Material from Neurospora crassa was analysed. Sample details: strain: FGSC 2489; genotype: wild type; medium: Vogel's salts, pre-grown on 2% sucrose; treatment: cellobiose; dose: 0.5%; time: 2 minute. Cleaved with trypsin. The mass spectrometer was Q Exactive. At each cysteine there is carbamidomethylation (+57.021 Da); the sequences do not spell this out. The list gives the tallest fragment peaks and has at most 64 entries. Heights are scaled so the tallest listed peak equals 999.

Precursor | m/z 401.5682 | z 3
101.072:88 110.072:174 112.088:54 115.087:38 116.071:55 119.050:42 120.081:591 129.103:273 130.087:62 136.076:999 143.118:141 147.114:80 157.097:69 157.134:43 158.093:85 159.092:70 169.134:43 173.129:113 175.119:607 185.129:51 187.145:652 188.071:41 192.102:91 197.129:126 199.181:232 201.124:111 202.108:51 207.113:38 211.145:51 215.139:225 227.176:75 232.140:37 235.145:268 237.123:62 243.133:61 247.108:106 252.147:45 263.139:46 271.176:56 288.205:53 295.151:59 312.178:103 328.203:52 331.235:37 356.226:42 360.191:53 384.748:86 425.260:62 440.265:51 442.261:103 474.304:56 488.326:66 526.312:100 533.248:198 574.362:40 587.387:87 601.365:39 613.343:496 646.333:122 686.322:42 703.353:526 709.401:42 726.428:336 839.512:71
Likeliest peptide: VYTLISTLHR [confident]
Modified residues: none | Calculated monoisotopic mass: 1201.6819 Da | Protein match: Peroxisomal half ABC transporter (NCU08382, Q7SD69) | Order not fixed by the main ion series: V1-Y2
Identified fragments:
101.072 88 ?
110.072 174 imm H
112.088 54 imm R-NH3
115.087 38 ?
116.071 55 ?
119.050 42 ?
120.081 591 ?
129.103 273 ?
130.087 62 ?
136.076 999 imm Y
143.118 141 ?
147.114 80 ?
157.097 69 ?
157.134 43 ?
158.093 85 y1-NH3
159.092 70 ?
169.134 43 ?
173.129 113 ?
175.119 607 y1
185.129 51 ?
187.145 652 ?
188.071 41 ?
192.102 91 ?
197.129 126 ?
199.181 232 ?
201.124 111 ?
202.108 51 ?
207.113 38 ?
211.145 51 ?
215.139 225 ?
227.176 75 ?
232.140 37 ?
235.145 268 a2
237.123 62 ?
243.133 61 ?
247.108 106 ?
252.147 45 ?
263.139 46 b2
271.176 56 ?
288.205 53 ?
295.151 59 y2-NH3
312.178 103 y2
328.203 52 ?
331.235 37 ?
356.226 42 ?
360.191 53 ?
384.748 86 ?
425.260 62 y3
440.265 51 ?
442.261 103 ?
474.304 56 ?
488.326 66 ?
526.312 100 y4
533.248 198 ?
574.362 40 ?
587.387 87 ?
601.365 39 ?
613.343 496 y5
646.333 122 ?
686.322 42 ?
703.353 526 ?
709.401 42 y6-NH3
726.428 336 y6
839.512 71 y7